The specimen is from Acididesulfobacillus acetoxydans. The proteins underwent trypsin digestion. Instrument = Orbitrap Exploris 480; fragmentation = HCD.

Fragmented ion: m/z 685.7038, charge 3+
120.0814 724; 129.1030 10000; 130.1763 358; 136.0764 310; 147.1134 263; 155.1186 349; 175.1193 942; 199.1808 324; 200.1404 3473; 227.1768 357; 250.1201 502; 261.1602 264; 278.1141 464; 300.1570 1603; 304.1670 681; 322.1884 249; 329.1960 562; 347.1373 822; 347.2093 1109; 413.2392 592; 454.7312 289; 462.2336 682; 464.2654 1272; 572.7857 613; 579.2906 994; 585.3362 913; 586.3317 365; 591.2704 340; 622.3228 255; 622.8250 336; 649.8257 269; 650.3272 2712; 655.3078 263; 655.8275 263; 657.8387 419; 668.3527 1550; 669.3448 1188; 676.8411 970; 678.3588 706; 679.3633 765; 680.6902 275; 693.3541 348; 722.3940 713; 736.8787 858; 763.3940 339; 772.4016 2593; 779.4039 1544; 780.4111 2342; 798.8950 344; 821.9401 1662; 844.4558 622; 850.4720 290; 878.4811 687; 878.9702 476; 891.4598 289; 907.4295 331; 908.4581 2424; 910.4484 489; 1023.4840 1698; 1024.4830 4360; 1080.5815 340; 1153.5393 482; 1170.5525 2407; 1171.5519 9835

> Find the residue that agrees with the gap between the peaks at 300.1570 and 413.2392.
The residue matching the gap of 113.0822 is leucine or isoleucine (L/I), residue mass 113.0841.

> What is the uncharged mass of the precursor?
Subtract 1.00728 from the m/z and multiply the result by 3: 2054.090 Da.

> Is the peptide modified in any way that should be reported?
No, there is none to report.

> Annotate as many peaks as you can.
y14^2 = 772.40; y15^2 = 821.94; b3 = 300.16; y1 = 175.12; y5 = 585.34; y13^2 = 736.88; y6 = 722.39; y16^2 = 878.48; b4 = 413.24; y11^2 = 657.84; y12^2 = 693.35; y9 = 1080.58; y14-18^2 = 763.39; y10^2 13C = 622.83; imm Y = 136.08; y10^2 = 622.32

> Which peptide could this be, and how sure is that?
ADLLVASAAYTEKHPEIAR (confidence 0.99)
Probably mixed in: AKFDETVDAAFR, charge 2, m/z 685.34; its peaks: b2 = 200.14; y2 = 322.19; b3 = 347.21; b4 = 462.23; y4 = 464.27; y5 = 579.29; y6 = 678.36; y7 = 779.40